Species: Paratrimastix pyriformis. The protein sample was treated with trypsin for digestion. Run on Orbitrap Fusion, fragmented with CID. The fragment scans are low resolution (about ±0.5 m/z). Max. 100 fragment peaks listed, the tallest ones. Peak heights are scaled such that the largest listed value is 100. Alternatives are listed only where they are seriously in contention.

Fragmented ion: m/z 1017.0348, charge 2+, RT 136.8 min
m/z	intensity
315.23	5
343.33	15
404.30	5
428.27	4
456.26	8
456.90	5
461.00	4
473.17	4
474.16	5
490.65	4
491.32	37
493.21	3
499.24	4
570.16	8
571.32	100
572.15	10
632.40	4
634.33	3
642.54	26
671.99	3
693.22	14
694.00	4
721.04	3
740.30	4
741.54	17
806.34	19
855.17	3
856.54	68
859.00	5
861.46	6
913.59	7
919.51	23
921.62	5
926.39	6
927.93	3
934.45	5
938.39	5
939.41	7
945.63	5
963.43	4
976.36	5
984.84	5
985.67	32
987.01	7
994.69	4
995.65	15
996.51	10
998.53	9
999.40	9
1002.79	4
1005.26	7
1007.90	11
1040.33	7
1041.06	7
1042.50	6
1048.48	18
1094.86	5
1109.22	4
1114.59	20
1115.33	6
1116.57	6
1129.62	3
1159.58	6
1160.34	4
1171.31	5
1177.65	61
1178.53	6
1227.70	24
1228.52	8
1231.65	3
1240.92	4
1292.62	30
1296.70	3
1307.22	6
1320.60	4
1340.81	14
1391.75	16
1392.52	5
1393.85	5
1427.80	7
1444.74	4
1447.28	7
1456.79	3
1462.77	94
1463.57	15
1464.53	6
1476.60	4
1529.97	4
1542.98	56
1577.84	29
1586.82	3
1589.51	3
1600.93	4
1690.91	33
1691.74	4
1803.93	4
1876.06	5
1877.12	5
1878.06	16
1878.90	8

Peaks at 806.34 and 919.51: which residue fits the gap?
They sit 113.17 apart, and that matches leucine or isoleucine (L/I) (residue mass 113.08).

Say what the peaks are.
404.30 -> y4 | 491.32 -> y5 +S | 693.22 -> y7 +SD | 806.34 -> y8 +I | 919.51 -> y9 +I | 1048.48 -> y10 +E | 1177.65 -> y11 +E | 1292.62 -> y12 +D | 1391.75 -> y13 +V | 1462.77 -> y14 +A | 1577.84 -> y15 +D | 1690.91 -> y16 +L | 343.33 -> b1 +[+229.1629]-I | 456.26 -> b2 +L | 571.32 -> b3 +D | 642.54 -> b4 +A | 741.54 -> b5 +V | 856.54 -> b6 +D | 985.67 -> b7 +E | 1114.59 -> b8 +E | 1227.70 -> b9 +I | 1340.81 -> b10 +I | 1427.80 -> b11 +S | 1542.98 -> b12 +D | 1159.58 -> y11-18 | 1444.74 -> y14-18 | 1007.90 -> precursor-18^2 | 572.15 -> b3 13C | 1178.53 -> y11 13C | 1228.52 -> b9 13C | 1463.57 -> y14 13C | 1691.74 -> y16 13C

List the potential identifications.
[+229.1629]-ILDAVDEEIISDSATGR
Reliability: 99%

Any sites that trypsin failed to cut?
Missed cleavages: none.

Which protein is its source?
Exportin-T (PAPYR_693, A0ABQ8UU86), residues 148 to 164.